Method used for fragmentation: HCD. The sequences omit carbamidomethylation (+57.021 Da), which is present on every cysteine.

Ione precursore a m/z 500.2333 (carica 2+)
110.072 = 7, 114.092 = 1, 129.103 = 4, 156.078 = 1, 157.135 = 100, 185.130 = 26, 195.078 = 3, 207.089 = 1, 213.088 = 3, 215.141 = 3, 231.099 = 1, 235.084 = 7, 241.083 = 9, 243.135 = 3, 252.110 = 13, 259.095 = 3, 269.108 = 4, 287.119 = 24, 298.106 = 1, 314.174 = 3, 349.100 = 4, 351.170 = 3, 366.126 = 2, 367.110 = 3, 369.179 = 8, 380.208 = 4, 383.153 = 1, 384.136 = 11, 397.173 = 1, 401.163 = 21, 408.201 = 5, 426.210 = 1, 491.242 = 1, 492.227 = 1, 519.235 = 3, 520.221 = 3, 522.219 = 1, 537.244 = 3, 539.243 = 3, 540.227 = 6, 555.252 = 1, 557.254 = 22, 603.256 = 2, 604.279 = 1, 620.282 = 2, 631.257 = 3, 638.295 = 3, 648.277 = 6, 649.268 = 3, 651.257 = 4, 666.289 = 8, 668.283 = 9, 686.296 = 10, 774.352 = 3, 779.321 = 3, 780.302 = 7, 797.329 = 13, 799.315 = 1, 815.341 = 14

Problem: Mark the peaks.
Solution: 287.119 y2 +HM, 401.163 y3 +N, 557.254 y5 +GV, 686.296 y6 +E, 815.341 y7 +E, 185.130 b2 +AI, 314.174 b3 +E, 269.108 y2-H2O, 383.153 y3-H2O, 384.136 y3-NH3, 540.227 y5-NH3, 668.283 y6-H2O, 797.329 y7-H2O, 157.135 a2, 215.141 IE-CO internal, 231.099 EE-CO internal, 241.083 EE-H2O internal, 243.135 IE internal, 252.110 NH internal, 259.095 EE internal, 408.201 GVNH internal, 110.072 immonium H

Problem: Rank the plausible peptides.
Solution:
1) AIEEGVNHM - 99%

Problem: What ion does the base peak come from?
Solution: The ion observed at m/z 157.135 is a2. It represents the first 2 residues (AI), charge 1+, minus CO.

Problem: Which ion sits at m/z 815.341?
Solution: The ion at m/z 815.341 is y7, corresponding to the last 7 residues (EEGVNHM), charge 1+.

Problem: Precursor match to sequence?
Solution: Calculation gives m/z 500.2318, hence an error of +2.9 ppm.

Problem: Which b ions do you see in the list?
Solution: b2 and b3.